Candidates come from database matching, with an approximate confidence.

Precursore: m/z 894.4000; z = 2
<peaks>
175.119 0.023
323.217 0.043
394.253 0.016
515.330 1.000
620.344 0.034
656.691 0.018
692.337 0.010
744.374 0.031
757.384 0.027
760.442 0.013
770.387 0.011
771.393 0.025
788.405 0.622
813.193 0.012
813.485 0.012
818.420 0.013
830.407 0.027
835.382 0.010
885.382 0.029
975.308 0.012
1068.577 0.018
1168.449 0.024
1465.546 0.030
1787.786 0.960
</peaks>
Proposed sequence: C[+57.0215]EDR[+10.0083]C[+57.0215]EDGK[+8.0142]PEAPAK[+8.0142]
Confidence: very likely
Close rivals: nothing close
PTMs: carbamidomethylation on C1, a heavy SILAC label on R4, carbamidomethylation on C5, a heavy SILAC label on K9 and a heavy SILAC label on K15
Monoisotopic mass: 1786.7825 Da
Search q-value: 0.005
Order taken from the database: C1-D3, R4-D7, G8-K9, P10-E11, P13-K15
Interpreted peaks: y3+ (323.22), y4+ (394.25), y6+ (620.34), y8+ (813.49), y12++ (692.34), b7+ (975.31), b9+ (1168.45), parent-H2O++ (885.38), parent+ (1787.79)

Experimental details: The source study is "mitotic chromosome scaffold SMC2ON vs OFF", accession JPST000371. In terms of species, the sample is from Gallus gallus. Digest: trypsin. Data were collected on LTQ Orbitrap Velos.